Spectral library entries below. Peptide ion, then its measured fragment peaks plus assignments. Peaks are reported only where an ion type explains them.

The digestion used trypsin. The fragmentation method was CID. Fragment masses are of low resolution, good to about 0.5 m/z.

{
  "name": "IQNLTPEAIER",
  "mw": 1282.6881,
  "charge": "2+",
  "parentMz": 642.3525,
  "peakList": {"242.20": [71, "b2"], "304.16": [68, "y2"], "356.36": [60, "b3"], "417.43": [29, "y3"], "441.39": [58, "a4"], "469.30": [202, "b4"], "488.51": [35, "y4"], "552.33": [133, "b5-H2O"], "570.32": [283, "b5"], "571.43": [47, "b5 iso1"], "617.44": [122, "y5"], "618.44": [21, "y5 iso1"], "633.66": [976, "precursor-H2O++"], "714.48": [1000, "y6"], "715.61": [173, "y6 iso1"], "779.49": [24, "b7-NH3"], "796.60": [29, "b7"], "815.50": [768, "y7"], "816.57": [83, "y7 iso1"], "928.59": [152, "y8"], "1042.65": [585, "y9"], "1043.71": [76, "y9 iso1"], "1109.74": [89, "b10"]}
}
Confidence in the match: 99%

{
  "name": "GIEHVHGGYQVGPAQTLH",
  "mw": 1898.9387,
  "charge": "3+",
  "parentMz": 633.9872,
  "peakList": {"370.24": [33, "y3"], "539.92": [305, "b10++"], "589.45": [1000, "b11++"], "614.59": [28, "y12++"], "618.02": [510, "b12++"], "666.44": [265, "y6"], "667.51": [37, "y6 iso1"], "705.38": [37, "y7-H2O"], "723.43": [315, "y7"], "724.55": [103, "y7 iso1"], "766.13": [41, "b15++"], "822.57": [144, "y8"], "823.59": [78, "y8 iso1"], "873.19": [187, "b17++"]}
}
Confidence in the match: 99%